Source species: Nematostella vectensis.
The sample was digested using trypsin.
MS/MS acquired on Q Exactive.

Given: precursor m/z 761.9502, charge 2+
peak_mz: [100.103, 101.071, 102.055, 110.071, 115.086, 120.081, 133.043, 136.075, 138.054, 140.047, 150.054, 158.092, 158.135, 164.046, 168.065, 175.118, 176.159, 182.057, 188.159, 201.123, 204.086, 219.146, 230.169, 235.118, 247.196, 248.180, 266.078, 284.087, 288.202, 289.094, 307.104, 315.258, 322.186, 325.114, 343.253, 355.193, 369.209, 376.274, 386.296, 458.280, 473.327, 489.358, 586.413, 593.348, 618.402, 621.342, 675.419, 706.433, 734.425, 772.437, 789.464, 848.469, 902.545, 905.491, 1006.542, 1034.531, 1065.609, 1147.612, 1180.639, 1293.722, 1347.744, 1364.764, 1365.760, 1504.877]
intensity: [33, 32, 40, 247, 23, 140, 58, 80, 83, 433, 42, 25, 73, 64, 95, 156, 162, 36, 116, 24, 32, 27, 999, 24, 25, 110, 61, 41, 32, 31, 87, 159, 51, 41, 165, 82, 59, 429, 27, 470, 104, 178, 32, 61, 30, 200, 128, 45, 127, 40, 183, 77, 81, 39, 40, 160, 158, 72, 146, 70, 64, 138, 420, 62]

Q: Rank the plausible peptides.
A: {"[TMT6plex]-IDYINGEIK[TMT6plex]": "99%"}

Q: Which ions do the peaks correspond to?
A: 102.055 imm E, 136.075 imm Y, 230.169 tag ion, 315.258 a1, 343.253 b1, 376.274 y1, 458.280 b2, 489.358 y2, 593.348 a3, 618.402 y3, 621.342 b3, 675.419 y4, 706.433 a4, 734.425 b4, 772.437 y5-NH3, 789.464 y5, 848.469 b5, 902.545 y6, 905.491 b6, 1006.542 a7, 1034.531 b7, 1065.609 y7, 1147.612 b8, 1180.639 y8

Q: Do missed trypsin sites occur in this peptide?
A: Count: 0.

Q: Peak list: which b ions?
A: b1, b2, b3, b4, b5, b6, b7 and b8.

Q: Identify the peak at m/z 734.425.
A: m/z 734.425 is due to b4, that is, the first 4 residues (IDYI), charge 1+.